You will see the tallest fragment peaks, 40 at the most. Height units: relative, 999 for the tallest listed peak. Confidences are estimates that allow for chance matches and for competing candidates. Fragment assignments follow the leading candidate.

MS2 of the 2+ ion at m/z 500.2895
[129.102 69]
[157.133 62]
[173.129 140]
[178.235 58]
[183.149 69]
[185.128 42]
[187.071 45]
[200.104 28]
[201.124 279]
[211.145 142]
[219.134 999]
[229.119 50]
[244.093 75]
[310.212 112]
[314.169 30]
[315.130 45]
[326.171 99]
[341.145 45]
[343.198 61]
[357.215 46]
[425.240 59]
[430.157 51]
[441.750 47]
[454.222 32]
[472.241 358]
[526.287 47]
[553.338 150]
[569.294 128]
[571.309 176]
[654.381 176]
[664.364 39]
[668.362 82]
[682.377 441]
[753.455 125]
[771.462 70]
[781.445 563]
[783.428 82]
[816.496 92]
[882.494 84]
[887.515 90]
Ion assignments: 219.134 -> y2, 771.462 -> y7, 229.119 -> b2, 357.215 -> b3, 472.241 -> b4, 569.294 -> b5, 682.377 -> b6, 781.445 -> b7, 882.494 -> b8, 441.750 -> b8 2+, 753.455 -> y7-H2O, 664.364 -> b6-H2O, 201.124 -> a2, 654.381 -> a6, 183.149 -> int. PL-CO, 211.145 -> int. PL, 310.212 -> int. PLV, 326.171 -> int. DPL, 425.240 -> int. DPLV
Proposed sequence: LDKDPLVTV
Confidence in the match: 0.99
Formula: C45H78N10O15 | Theoretical neutral mass: 998.5648 Da | Precursor mass error: -0.4 ppm | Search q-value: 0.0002 | From protein: NIF3-like protein 1 (LOC113504423, A0A7E5WP16) | Precursor neutral mass: 998.564 Da | Order not fixed by the main ion series: L1-D2

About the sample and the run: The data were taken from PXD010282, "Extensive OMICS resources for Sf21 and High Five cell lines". Species listed for the study: Spodoptera frugiperda and Trichoplusia ni. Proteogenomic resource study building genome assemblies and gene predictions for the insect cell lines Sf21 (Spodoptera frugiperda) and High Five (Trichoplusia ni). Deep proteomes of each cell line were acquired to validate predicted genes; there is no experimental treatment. Sample details: strain: High Five; material: cells; extract: tryptic peptides, high pH reversed-phase prefractionated; method: MaxQuant Andromeda peak list, HCD FTMS. Digest: trypsin. Peaks come from MaxQuant's processed lists, in which most multiply charged fragments are given as 1+.